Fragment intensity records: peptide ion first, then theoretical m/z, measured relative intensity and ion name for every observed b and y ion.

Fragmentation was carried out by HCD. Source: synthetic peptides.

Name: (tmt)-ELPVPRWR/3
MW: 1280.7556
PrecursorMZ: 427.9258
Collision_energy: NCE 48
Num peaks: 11
175.119 210 y1
307.680 50 y4^2+
359.213 999 b1
361.198 90 y2
405.740 40 y6^2+
462.282 10 y7^2+
472.297 500 b2
554.329 40 b7^2+
569.350 20 b3
614.352 30 y4
810.473 10 y6

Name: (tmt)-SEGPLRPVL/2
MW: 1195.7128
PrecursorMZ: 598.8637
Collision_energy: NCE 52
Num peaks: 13
132.102 10 y1
231.170 100 y2
317.202 220 b1
328.223 70 y3
435.256 20 b6^2+
446.245 360 b2
484.324 30 y4
503.266 999 b3
600.319 80 b4
694.461 10 y6
713.403 80 b5
751.482 70 y7
880.525 20 y8

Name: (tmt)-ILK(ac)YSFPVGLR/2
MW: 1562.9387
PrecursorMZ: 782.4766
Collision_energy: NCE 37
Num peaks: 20
175.119 599 y1
271.176 60 y5^2+
288.203 30 y2
343.254 999 b1
345.224 100 y3
438.773 40 b5^2+
444.293 30 y4
456.338 410 b2
541.346 230 y5
626.444 420 b3
688.414 100 y6
775.446 160 y7
789.507 190 b4
876.539 200 b5
938.509 170 y8
1023.608 120 b6
1108.615 130 y9
1219.729 10 b8
1221.699 180 y10
1389.834 40 b10

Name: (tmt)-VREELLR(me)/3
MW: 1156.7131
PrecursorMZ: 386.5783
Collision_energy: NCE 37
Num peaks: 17
189.135 999 y1
208.155 10 y3^2+
243.174 170 b2^2+
302.219 549 y2
307.695 90 b3^2+
329.239 999 b1
337.198 20 y5^2+
372.216 619 b4^2+
415.248 100 y6^2+
415.303 420 y3
428.758 160 b5^2+
485.300 50 b6^2+
544.345 290 y4
673.388 270 y5
743.425 70 b4
829.489 60 y6
856.509 30 b5

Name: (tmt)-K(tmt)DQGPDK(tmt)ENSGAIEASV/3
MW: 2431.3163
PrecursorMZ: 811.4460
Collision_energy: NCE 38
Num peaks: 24
118.086 130 y1
205.118 478 y2
276.155 43 y3
294.218 43 b1^2+
351.731 999 b2^2+
415.760 152 b3^2+
444.271 109 b4^2+
492.798 43 b5^2+
550.311 500 b6^2+
587.428 87 b1
702.455 326 b2
728.940 65 b7^2+
793.461 130 b8^2+
830.514 87 b3
850.483 109 b9^2+
887.535 65 b4
893.999 65 b10^2+
922.509 348 b11^2+
958.028 673 b12^2+
1014.570 239 b13^2+
1079.091 239 b14^2+
1099.615 174 b6
1114.610 65 b15^2+
1333.716 22 y11

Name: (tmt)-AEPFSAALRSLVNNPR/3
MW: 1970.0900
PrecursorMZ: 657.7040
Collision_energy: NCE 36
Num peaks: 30
175.119 240 y1
272.172 300 y2
301.207 250 b1
386.215 70 y3
430.250 729 b2
478.275 30 y8^2+
500.258 170 y4
527.303 110 b3
534.817 40 y9^2+
570.336 50 y10^2+
586.835 200 b9^2+
599.326 240 y5
605.854 50 y11^2+
630.351 110 b10^2+
649.370 100 y12^2+
674.371 180 b4
686.893 210 b11^2+
712.410 180 y6
736.427 230 b12^2+
761.403 230 b5
771.431 999 y14^2+
793.449 500 b13^2+
799.442 609 y7
832.440 280 b6
835.952 260 y15^2+
850.470 749 b14^2+
898.996 250 b15^2+
903.477 390 b7
955.543 20 y8
1016.561 100 b8

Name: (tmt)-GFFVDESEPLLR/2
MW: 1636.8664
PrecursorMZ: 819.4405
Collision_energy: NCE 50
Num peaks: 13
175.119 999 y1
287.192 829 b1
288.203 170 y2
401.287 30 y3
434.260 709 b2
498.340 350 y4
581.328 579 b3
680.397 140 b4
714.414 30 y6
795.424 410 b5
843.457 30 y7
924.466 80 b6
1011.498 20 b7

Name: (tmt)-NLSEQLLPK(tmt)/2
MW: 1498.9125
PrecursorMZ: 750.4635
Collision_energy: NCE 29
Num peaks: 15
344.213 110 b1
376.276 50 y1
457.297 130 b2
473.328 999 y2
544.329 80 b3
586.413 190 y3
673.372 130 b4
699.497 90 y4
801.430 180 b5
827.555 90 y5
914.514 290 b6
956.598 50 y6
1027.599 649 b7
1043.630 110 y7
1156.714 60 y8

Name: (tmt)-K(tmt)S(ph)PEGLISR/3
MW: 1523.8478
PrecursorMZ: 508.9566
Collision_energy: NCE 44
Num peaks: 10
175.119 999 y1
262.151 170 y2
294.218 629 b1^2+
375.235 120 y3
377.717 100 b2^2+
519.275 100 b5^2+
545.341 579 y5
674.383 60 y6
754.426 90 b2
771.436 629 y7